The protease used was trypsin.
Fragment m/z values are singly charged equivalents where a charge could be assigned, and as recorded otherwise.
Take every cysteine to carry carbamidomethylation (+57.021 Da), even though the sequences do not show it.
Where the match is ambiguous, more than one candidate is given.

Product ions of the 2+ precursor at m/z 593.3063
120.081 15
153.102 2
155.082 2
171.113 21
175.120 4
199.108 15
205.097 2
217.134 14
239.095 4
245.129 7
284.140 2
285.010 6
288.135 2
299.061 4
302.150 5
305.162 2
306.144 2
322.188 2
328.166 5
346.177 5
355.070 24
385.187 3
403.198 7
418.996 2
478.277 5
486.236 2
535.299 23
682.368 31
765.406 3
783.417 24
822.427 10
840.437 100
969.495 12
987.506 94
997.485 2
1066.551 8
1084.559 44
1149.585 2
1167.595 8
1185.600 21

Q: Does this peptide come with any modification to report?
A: No modifications to list.

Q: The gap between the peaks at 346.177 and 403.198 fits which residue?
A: The residue matching the gap of 57.021 is glycine (G), residue mass 57.021.

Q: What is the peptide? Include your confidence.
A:
1) TPFGTFGGVFR (99%)

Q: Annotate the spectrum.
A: 175.12 [y1+] | 322.19 [y2+] | 478.28 [y4+] | 535.30 [y5+] | 682.37 [y6+] | 783.42 [y7+] | 840.44 [y8+] | 987.51 [y9+] | 1084.56 [y10+] | 199.11 [b2+] | 346.18 [b3+] | 403.20 [b4+] | 305.16 [y2-NH3+] | 765.41 [y7-H2O+] | 822.43 [y8-H2O+] | 969.50 [y9-H2O+] | 1066.55 [y10-H2O+] | 328.17 [b3-H2O+] | 385.19 [b4-H2O+] | 486.24 [b5-H2O+] | 171.11 [a2+] | 1185.60 [precursor+] | 205.10 [internal-FG] | 217.13 [internal-PF-CO] | 245.13 [internal-PF] | 288.14 [internal-FGT-H2O] | 302.15 [internal-PFG] | 306.14 [internal-FGT] | 120.08 [imm(F)]

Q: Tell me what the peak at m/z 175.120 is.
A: For m/z 175.120, the assignment is y1+: the last residue (R), charge 1+.

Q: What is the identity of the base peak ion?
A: The peak at m/z 840.437 is assigned to y8+, which represents the last 8 residues (GTFGGVFR), charge 1+.